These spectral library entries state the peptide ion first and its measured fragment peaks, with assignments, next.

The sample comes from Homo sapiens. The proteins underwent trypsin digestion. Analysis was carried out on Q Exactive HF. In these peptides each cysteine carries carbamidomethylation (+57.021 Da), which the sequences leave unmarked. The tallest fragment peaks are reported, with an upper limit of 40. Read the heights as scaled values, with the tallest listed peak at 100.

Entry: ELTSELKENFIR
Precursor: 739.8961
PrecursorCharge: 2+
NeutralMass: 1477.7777
ms2:
  101.53: 10
  113.48: 10
  120.08: 14  # imm. F
  129.10: 46
  130.36: 9
  171.08: 11
  175.12: 47  # y1
  181.49: 11
  182.89: 10
  185.17: 13
  197.13: 24
  215.14: 100  # a2
  225.12: 14  # b2-H2O
  242.19: 11  # int LK
  243.13: 48  # b2
  305.97: 19
  335.04: 10
  395.19: 11
  549.31: 17  # y4
  618.83: 49  # y10²⁺
  678.36: 71  # y5
  730.89: 57  # precursor-H2O²⁺
  806.46: 79  # y6
  918.43: 11
  919.53: 62  # y7
  1048.57: 18  # y8
  1135.59: 52  # y9
  1236.66: 23  # y10
P(correct): 99%

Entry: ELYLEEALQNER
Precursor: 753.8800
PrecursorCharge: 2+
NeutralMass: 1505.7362
ms2:
  106.99: 11
  110.07: 16
  110.15: 11
  124.64: 12
  129.10: 27
  136.08: 98  # imm. Y
  147.11: 14
  156.41: 12
  175.12: 16  # y1
  203.61: 11
  209.11: 12
  215.14: 69  # a2
  243.05: 11
  243.13: 58  # b2
  249.16: 21
  380.97: 11
  406.20: 26  # b3
  418.21: 14  # y3
  546.27: 15  # y4
  621.04: 12
  659.34: 16  # y5
  730.39: 22  # y6
  859.42: 60  # y7
  988.48: 100  # y8
  1045.86: 11
  1101.55: 68  # y9
  1264.63: 20  # y10
P(correct): 90%

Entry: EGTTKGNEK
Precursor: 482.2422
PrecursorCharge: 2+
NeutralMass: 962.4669
ms2:
  102.06: 85  # a1
  105.07: 17
  120.08: 36
  127.09: 27
  129.10: 62  # y1-H2O
  130.09: 56  # y1-NH3
  141.07: 25
  147.11: 74  # y1
  155.08: 32
  159.08: 63  # a2
  169.06: 100  # b2-H2O
  216.10: 14
  219.11: 16
  219.15: 14
  229.12: 10
  240.13: 22
  247.14: 14
  258.15: 59  # y2-H2O
  270.11: 64  # b3-H2O
  276.16: 53  # y2
  302.15: 57
  318.18: 10
  325.15: 13
  335.14: 23
  338.69: 16  # y6²⁺
  373.22: 8
  375.22: 46
  401.22: 14  # int TKGN
  406.17: 21
  417.72: 9  # y8²⁺
  424.18: 29
  464.23: 11
  473.24: 9  # precursor-H2O²⁺
  522.29: 59
  571.25: 13
  589.26: 11
  593.33: 77
  676.37: 40  # y6
  688.33: 8  # b7
  747.41: 10
P(correct): 99%